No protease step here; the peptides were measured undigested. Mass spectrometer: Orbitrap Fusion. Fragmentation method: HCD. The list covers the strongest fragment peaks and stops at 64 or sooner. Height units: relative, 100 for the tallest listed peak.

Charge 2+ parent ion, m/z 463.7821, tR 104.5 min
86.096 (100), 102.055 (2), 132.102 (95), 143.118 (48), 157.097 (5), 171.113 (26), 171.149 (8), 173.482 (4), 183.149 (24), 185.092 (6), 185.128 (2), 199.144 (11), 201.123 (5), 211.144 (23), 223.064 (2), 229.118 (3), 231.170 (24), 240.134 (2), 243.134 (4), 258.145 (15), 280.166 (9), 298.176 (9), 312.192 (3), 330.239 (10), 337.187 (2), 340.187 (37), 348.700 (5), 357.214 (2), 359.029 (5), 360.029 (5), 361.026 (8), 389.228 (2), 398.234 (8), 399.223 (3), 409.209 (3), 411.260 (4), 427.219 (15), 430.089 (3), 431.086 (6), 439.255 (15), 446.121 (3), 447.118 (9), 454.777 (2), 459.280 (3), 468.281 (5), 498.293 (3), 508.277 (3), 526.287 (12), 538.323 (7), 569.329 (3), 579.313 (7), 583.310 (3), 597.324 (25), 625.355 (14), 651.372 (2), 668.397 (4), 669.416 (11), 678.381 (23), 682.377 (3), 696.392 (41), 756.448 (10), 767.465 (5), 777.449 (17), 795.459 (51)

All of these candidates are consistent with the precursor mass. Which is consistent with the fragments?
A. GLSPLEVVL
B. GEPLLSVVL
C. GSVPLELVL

A, i.e. GLSPLEVVL.

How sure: very strong
Assigned peaks:
86.096: immonium L/I
132.102: y1
795.459: b8
143.118: a2
696.392: b7
340.187: int(PLE)
171.113: b2
597.324: b6
231.170: y2
183.149: int(PL-CO)
678.381: b7-H2O
211.144: int(PL)
777.449: b8-H2O
439.255: int(PLEV)
258.145: b3
427.219: int(SPLE)
669.416: y6
199.144: int(VV)
756.448: y7
330.239: y3
280.166: int(LSP-H2O)
298.176: int(LSP)
171.149: int(VV-CO)
579.313: b6-H2O
538.323: int(PLEVV)
185.092: int(SP)
468.281: b5
157.097: int(SP-CO)
767.465: a8
201.123: int(LS)
411.260: int(LSPL)
243.134: int(LE)
668.397: a7
569.329: a6
229.118: int(EV)
459.280: y4
240.134: b3-H2O
454.777: prec-H2O++
102.055: immonium E
337.187: b4-H2O